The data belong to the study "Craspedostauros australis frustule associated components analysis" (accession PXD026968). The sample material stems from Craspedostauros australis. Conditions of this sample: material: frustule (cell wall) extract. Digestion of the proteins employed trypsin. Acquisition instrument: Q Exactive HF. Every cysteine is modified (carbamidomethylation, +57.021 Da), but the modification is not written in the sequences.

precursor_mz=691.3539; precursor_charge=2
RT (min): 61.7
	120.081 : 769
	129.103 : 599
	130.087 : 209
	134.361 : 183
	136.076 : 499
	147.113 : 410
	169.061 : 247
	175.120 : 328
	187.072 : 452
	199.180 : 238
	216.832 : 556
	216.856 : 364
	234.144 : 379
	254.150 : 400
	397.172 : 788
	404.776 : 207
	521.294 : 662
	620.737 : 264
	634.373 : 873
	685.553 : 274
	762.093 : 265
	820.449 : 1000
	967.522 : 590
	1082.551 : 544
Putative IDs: {"EGIDFWLSTVSK": "almost certain"}
Modified residues: none
Calculated mass: 1380.6925 Da
Mass error: +0.5 ppm
Intensity explained: 68%
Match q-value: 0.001
Organism: Craspedostauros australis
Explained peaks:
147.113	y1
234.144	y2
521.294	y5
634.373	y6
820.449	y7
967.522	y8
1082.551	y9
187.072	b2
129.103	y1-H2O
130.087	y1-NH3
169.061	b2-H2O
397.172	b4-H2O
120.081	imm. F